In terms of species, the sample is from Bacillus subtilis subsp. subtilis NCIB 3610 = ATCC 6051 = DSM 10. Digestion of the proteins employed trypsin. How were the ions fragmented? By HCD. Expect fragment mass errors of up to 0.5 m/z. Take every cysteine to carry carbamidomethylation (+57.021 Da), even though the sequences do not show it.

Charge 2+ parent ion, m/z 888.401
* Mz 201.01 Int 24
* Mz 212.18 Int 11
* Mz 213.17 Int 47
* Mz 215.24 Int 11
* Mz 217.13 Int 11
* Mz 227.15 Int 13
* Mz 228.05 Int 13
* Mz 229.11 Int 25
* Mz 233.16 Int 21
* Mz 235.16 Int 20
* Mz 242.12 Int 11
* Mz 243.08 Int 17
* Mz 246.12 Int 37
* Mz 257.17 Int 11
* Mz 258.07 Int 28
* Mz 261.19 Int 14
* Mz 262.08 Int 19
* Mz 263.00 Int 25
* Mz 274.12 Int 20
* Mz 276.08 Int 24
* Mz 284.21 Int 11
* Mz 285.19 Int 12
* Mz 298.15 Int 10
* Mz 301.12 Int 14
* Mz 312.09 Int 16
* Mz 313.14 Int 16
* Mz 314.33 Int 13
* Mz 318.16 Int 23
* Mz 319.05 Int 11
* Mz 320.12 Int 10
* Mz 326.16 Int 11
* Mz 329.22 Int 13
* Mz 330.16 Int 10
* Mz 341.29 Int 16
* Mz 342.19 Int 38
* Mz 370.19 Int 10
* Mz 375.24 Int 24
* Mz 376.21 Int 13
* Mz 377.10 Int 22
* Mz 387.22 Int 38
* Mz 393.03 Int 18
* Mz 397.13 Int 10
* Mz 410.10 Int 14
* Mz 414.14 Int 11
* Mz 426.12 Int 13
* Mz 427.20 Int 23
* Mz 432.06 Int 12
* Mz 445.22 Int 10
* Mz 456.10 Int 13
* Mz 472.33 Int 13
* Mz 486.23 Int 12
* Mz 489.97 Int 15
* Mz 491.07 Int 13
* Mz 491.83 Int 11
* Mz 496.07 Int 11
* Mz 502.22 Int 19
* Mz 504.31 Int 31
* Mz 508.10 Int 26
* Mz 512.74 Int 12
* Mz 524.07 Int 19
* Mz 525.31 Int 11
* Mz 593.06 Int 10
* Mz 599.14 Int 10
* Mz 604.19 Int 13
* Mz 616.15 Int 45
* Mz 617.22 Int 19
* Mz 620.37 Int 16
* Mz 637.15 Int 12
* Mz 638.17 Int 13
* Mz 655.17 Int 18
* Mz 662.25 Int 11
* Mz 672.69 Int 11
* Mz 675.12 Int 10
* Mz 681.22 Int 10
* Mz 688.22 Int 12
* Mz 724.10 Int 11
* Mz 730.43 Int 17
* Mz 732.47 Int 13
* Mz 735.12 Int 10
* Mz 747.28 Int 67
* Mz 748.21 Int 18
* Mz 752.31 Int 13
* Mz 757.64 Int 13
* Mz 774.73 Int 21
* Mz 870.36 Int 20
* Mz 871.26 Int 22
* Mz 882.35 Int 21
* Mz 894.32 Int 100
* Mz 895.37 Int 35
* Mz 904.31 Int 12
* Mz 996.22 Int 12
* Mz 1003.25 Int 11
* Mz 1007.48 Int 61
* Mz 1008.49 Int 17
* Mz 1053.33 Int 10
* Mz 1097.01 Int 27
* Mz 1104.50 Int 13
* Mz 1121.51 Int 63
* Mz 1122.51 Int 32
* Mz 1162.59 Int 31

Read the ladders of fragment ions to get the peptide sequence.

With a charge of 2+, the precursor at m/z 888.401 amounts to 1774.787 Da as a neutral molecule.

From a start of water plus a proton (19.018), the y ions read from the C-terminal end:
y2 274.12: +255.10 = possibly R + V
y3 387.22: +113.10 = L/I
y4 502.22: +115.00 = D
y5 616.15: +113.93 = N
y6 747.28: +131.13 = M
y7 894.32: +147.04 = F
y8 1007.48: +113.16 = L/I
y9 1121.51: +114.03 = N
End of the y ladder to MH+: 654.28 = a gap, left open

b ions read from the N-terminal end; the starting point is a proton (1.007):
b2 246.12: +245.11 = possibly M + N
b3 393.03: +146.91 = tentatively F, or M(+15.99)
b4 508.10: +115.07 = D
b5 655.17: +147.07 = F
b7 882.35: +227.18 = possibly A + R, or K/Q + V, or L/I + N

These steps get as far as [245.11 Da][146.91 Da]DFNLFMNDL[255.10 Da], leaving the gaps open. Any L could be I.

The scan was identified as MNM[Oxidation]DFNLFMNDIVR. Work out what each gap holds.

245.11: MN, 245.083 by calculation
146.91: M[Oxidation], 147.035 by calculation
255.10: VR, 255.170 by calculation
Total: 1774.784 Da calculated, 1774.787 Da from the precursor.

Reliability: 0.95
Fragment ions:
* 894.32 = y7
* 747.28 = y6
* 1121.51 = y9
* 1007.48 = y8
* 616.15 = y5
* 387.22 = y3
* 246.12 = b2
* 895.37 = y7 13C
* 1122.51 = y9 13C
* 504.31 = y8^2
* 508.10 = b4
* 229.11 = b2-NH3
* 882.35 = b7
* 274.12 = y2
* 502.22 = y4
* 617.22 = y5 13C
* 655.17 = b5
* 393.03 = b3
* 748.21 = y6 13C
* 1008.49 = y8 13C
* 1104.50 = y9-NH3
* 228.05 = b2-H2O
* 638.17 = b5-NH3
* 637.15 = b5-H2O
* 370.19 = y3-NH3